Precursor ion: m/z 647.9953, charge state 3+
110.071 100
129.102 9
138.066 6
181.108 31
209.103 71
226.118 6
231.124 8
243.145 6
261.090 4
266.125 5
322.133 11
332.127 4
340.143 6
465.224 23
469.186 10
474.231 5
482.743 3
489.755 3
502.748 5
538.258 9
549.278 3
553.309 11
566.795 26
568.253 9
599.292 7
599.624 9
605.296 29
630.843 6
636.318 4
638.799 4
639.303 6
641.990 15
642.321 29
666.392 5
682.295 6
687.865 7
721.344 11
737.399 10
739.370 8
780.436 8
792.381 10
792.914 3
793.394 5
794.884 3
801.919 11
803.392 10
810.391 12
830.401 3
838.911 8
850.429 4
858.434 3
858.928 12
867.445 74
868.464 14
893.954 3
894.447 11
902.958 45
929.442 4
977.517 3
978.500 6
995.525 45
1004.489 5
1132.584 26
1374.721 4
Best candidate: HAMEVNKHQSNISYRK
Probability correct: 99%
Alternative assignments: n/a
Modifications: none | Formula: C82H132N28O25S | Calculated monoisotopic mass: 1940.9639 Da | Mass error: +0.1 ppm | Explained intensity: 82% | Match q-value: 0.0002 | From protein: Nebulette (NEBL, O76041) | Protein positions: 150-165 | Observed mass: 1940.964 Da | Residues the ladder does not order: S13-K16
Interpreted peaks:
m/z 110.071: H immonium
m/z 129.102: y1-H2O
m/z 181.108: a2
m/z 209.103: b2
m/z 243.145: NK internal
m/z 261.090: ME internal
m/z 266.125: HQ internal
m/z 322.133: b3-H2O
m/z 332.127: AME internal
m/z 340.143: b3
m/z 465.224: b8-H2O++
m/z 469.186: b4
m/z 474.231: b8++
m/z 489.755: y8-NH3++
m/z 538.258: b9++
m/z 553.309: y4
m/z 566.795: y9++
m/z 568.253: b5
m/z 630.843: y10++
m/z 638.799: b11++
m/z 639.303: b11++ isotope
m/z 641.990: prec-H2O+++
m/z 642.321: prec-NH3+++
m/z 666.392: y5
m/z 682.295: b6
m/z 687.865: y11++
m/z 737.399: y12++
m/z 780.436: y6
m/z 792.381: b7-H2O
m/z 792.914: y13-H2O++
m/z 801.919: y13++
m/z 810.391: b7
m/z 858.434: y14-H2O++
m/z 858.928: y14-NH3++
m/z 867.445: y14++
m/z 893.954: y15-H2O++
m/z 894.447: y15-NH3++
m/z 902.958: y15++
m/z 929.442: b8-H2O
m/z 977.517: y8-H2O
m/z 978.500: y8-NH3
m/z 995.525: y8
m/z 1132.584: y9
m/z 1374.721: y11

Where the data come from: The origin of the sample is Homo sapiens. Experimental condition: material: right atrium biopsy; clinical group: mitral valve regurgitation; fraction: 11. Cleavage enzyme: trypsin. Data were collected with HCD fragmentation on Q Exactive.